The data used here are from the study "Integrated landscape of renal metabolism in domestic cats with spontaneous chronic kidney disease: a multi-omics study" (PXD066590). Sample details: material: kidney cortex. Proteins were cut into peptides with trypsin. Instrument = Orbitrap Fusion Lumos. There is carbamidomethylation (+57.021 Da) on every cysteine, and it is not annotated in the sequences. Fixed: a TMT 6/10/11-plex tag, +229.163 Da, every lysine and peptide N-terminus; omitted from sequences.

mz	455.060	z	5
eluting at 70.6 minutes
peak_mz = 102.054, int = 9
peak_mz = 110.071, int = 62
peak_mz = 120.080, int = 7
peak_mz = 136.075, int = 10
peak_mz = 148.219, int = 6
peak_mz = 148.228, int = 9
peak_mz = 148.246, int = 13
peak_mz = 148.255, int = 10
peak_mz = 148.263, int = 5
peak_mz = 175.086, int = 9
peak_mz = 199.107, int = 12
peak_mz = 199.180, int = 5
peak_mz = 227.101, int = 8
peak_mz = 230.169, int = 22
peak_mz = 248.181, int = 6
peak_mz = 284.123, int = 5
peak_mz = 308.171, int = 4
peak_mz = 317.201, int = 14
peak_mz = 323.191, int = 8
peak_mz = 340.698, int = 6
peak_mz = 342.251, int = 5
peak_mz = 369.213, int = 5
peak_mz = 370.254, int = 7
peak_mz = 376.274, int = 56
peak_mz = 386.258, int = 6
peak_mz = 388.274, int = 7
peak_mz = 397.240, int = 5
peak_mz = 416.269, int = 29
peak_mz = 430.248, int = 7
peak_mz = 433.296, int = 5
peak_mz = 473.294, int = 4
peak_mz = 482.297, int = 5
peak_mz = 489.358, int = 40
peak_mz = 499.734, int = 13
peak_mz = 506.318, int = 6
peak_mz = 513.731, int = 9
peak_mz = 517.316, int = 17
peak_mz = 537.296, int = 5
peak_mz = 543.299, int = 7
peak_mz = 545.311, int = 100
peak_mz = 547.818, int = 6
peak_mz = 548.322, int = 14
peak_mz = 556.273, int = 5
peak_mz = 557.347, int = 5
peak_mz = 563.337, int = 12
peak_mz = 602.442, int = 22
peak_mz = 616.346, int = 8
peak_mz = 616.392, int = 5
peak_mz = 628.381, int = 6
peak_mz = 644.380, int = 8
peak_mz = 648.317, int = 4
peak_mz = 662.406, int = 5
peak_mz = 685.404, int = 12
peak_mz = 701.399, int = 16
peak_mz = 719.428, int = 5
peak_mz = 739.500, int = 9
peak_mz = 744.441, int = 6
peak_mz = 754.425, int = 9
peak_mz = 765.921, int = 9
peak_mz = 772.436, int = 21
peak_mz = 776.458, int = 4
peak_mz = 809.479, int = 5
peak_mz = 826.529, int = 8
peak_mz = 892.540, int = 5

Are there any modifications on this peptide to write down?
No, nothing to report.

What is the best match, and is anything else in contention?
SVEVPEGLHMHSHLLK [99%]

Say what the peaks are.
376.274: y1+
489.358: y2+
602.442: y3+
739.500: y4+
370.254: y4++
826.529: y5+
482.297: y6++
547.818: y7++
616.346: y8++
701.399: y10++
765.921: y11++
543.299: y12+++
317.201: b1+
416.269: b2+
545.311: b3+
644.380: b4+
473.294: y6-H2O++
388.274: a2+
517.316: a3+
616.392: a4+
199.107: internal PE-CO
227.101: internal PE
284.123: internal PEG
308.171: internal GLH
102.054: Imm-E
110.071: Imm-H
230.169: intact tag

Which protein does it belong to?
2-oxoadipate dehydrogenase complex component E1 (DHTKD1, A0ABI7Y358), residues 539 to 554.

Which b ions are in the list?
b1, b2, b3 and b4.

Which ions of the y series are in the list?
y1, y2, y3, y4, y5, y6, y7, y8, y10, y11 and y12.

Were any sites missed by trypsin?
No missed sites.